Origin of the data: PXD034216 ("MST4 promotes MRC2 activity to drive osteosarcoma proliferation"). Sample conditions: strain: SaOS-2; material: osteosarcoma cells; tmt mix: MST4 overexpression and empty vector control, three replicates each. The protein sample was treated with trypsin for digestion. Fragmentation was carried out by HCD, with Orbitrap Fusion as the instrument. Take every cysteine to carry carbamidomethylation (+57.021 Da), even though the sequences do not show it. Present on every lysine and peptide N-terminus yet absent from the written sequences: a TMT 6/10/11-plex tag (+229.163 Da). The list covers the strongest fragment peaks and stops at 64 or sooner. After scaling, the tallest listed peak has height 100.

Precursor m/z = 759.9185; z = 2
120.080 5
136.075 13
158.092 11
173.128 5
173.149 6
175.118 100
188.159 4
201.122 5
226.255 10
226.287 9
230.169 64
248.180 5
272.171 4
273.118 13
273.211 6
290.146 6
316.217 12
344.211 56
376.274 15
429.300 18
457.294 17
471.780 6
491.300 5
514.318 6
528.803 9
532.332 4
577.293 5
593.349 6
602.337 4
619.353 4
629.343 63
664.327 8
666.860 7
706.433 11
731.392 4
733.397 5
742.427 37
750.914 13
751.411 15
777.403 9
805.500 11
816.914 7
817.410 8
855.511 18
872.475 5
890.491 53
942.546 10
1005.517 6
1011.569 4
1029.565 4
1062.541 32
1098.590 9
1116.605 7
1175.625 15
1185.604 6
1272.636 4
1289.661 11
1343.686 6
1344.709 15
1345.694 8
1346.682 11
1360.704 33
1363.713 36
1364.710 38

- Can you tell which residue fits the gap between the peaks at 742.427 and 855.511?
  That is a gap of 113.084, so it matches leucine or isoleucine (L/I) (residue mass 113.084).

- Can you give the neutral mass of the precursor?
  By the relation M = (m/z − 1.00728) × 2, M is 1517.822 Da.

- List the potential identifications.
  NIGDLLSSSIDR (confidence 99%)

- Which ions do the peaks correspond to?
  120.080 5 unknown
136.075 13 unknown
158.092 11 y1-17
173.128 5 LS-28 internal
173.149 6 unknown
175.118 100 y1
188.159 4 unknown
201.122 5 LS internal
226.255 10 unknown
226.287 9 unknown
230.169 64 intact tag
248.180 5 unknown
272.171 4 unknown
273.118 13 y2-17
273.211 6 unknown
290.146 6 y2
316.217 12 a1
344.211 56 b1
376.274 15 unknown
429.300 18 a2
457.294 17 b2
471.780 6 unknown
491.300 5 unknown
514.318 6 b3
528.803 9 unknown
532.332 4 unknown
577.293 5 y5
593.349 6 unknown
602.337 4 unknown
619.353 4 unknown
629.343 63 b4
664.327 8 y6
666.860 7 unknown
706.433 11 unknown
731.392 4 unknown
733.397 5 unknown
742.427 37 b5
750.914 13 precursor-18^2
751.411 15 precursor-17^2
777.403 9 y7
805.500 11 unknown
816.914 7 unknown
817.410 8 unknown
855.511 18 b6
872.475 5 y8-18
890.491 53 y8
942.546 10 b7
1005.517 6 y9
1011.569 4 b8-18
1029.565 4 b8
1062.541 32 y10
1098.590 9 b9-18
1116.605 7 b9
1175.625 15 y11
1185.604 6 unknown
1272.636 4 unknown
1289.661 11 unknown
1343.686 6 unknown
1344.709 15 b11
1345.694 8 unknown
1346.682 11 unknown
1360.704 33 unknown
1363.713 36 unknown
1364.710 38 unknown

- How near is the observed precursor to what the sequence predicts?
  Calculated m/z: 759.9199; error: -1.8 ppm.

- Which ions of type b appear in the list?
  b1, b2, b3, b4, b5, b6, b7, b8, b9 and b11.

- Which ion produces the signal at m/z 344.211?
  m/z 344.211 corresponds to b1, i.e. the first residue (N), charge 1+.